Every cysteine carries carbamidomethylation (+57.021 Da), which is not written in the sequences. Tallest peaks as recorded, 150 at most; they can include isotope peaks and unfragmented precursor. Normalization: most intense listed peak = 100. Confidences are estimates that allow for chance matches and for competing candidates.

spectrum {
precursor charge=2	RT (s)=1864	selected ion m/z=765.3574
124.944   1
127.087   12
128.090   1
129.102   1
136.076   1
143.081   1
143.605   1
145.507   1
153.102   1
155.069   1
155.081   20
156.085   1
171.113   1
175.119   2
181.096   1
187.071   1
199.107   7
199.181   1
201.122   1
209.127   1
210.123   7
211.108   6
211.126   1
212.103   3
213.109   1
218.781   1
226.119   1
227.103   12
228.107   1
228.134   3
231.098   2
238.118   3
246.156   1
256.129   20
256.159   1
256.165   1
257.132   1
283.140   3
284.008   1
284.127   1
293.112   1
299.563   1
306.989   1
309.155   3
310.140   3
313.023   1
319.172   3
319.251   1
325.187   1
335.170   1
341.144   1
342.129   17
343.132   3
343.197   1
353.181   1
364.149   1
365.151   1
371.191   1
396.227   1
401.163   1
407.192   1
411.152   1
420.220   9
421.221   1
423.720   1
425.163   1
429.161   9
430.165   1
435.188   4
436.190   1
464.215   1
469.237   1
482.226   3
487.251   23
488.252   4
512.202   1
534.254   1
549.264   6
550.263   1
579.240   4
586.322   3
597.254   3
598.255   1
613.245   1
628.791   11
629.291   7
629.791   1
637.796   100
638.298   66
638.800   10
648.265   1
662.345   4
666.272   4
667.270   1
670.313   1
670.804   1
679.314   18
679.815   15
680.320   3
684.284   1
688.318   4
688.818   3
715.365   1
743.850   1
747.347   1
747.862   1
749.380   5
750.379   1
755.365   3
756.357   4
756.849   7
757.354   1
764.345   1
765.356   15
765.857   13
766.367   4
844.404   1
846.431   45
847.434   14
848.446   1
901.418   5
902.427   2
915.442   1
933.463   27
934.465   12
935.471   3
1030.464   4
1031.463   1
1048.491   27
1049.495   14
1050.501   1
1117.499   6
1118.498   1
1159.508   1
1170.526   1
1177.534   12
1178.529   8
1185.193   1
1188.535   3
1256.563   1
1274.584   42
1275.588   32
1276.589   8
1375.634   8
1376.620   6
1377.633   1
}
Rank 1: GPTPEDSPSLETGSR
Probability correct: 99%
Formula: C62H100N18O27; Monoisotopic mass: 1528.7005 Da; Error: -0.2 ppm; Intensity explained: 83%; From protein: Golgi reassembly-stacking protein 1 (GORASP1, Q9BQQ3); Organism: Homo sapiens; Residues whose order the peaks leave open: G1-P2, G13-S14
Assignments:
127.087	a2
128.090	a2+i
155.081	b2
156.085	b2+i
171.113	internal PT-CO
175.119	y1
181.096	internal PT-H2O
199.107	internal PT
201.122	internal SL
227.103	internal PE
228.107	internal PE+i
228.134	a3
231.098	internal ET
238.118	b3-H2O
256.129	b3
257.132	b3+i
319.172	y3
325.187	a4
335.170	b4-H2O
342.129	internal PED
343.132	internal PED+i
353.181	b4
420.220	y4
421.221	y4+i
423.720	y8^2
429.161	internal PEDS
430.165	internal PEDS+i
464.215	b5-H2O
482.226	b5
549.264	y5
550.263	y5+i
579.240	b6-H2O
597.254	b6
598.255	b6+i
613.245	internal PEDSPS
628.791	y12-H2O^2
629.291	y12-H2O^2+i
629.791	y12-H2O^2+2i
637.796	y12^2
638.298	y12^2+i
638.800	y12^2+2i
662.345	y6
666.272	b7-H2O
667.270	b7-H2O+i
679.314	y13-H2O^2
679.815	y13-H2O^2+i
680.320	y13-H2O^2+2i
684.284	b7
688.318	y13^2
688.818	y13^2+i
749.380	y7
750.379	y7+i
756.357	precursor-H2O^2
756.849	precursor-NH3^2
757.354	precursor-NH3^2+i
765.356	precursor^2
765.857	precursor^2+i
846.431	y8
847.434	y8+i
933.463	y9
934.465	y9+i
935.471	y9+2i
1048.491	y10
1049.495	y10+i
1050.501	y10+2i
1177.534	y11
1178.529	y11+i
1274.584	y12
1275.588	y12+i
1276.589	y12+2i
1375.634	y13

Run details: The sample comes from Homo sapiens. For these spectra the fragmentation method was HCD.